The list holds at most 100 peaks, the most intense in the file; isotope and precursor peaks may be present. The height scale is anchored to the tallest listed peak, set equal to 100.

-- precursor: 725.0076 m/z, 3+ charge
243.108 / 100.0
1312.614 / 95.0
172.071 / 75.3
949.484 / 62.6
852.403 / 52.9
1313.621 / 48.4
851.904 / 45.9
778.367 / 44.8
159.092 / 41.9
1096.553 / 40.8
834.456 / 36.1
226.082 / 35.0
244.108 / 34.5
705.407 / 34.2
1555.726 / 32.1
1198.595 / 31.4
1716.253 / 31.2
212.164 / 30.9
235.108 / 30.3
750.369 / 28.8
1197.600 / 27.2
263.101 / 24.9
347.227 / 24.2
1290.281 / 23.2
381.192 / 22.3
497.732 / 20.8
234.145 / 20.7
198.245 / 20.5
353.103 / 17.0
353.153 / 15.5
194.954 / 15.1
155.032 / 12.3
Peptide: NGALDFGWDTFDEETKLSK - almost certain
Modified residues: none
Error: -0.1 ppm
Observed mass: 2172.001 Da
Order not fixed by the main ion series: N1-G2, L4-D5, G7-W8, E14-K16, S18-K19
Fragment assignments:
  234.145 y2
  347.227 y3
  705.407 y6
  834.456 y7
  949.484 y8
  1096.553 y9
  1197.600 y10
  1312.614 y11
  1555.726 y13
  778.367 y13^2
  851.904 y14^2
  172.071 b2
  243.108 b3
  226.082 b3-17
  235.108 int(DF-28)
  244.108 int(GW)
  263.101 int(DF)
  159.092 imm W
  852.403 y14^2+i
  1198.595 y10+i
  1313.621 y11+i

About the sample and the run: Enzyme: trypsin. The fragmentation method was HCD, and the measurements were made on Q Exactive.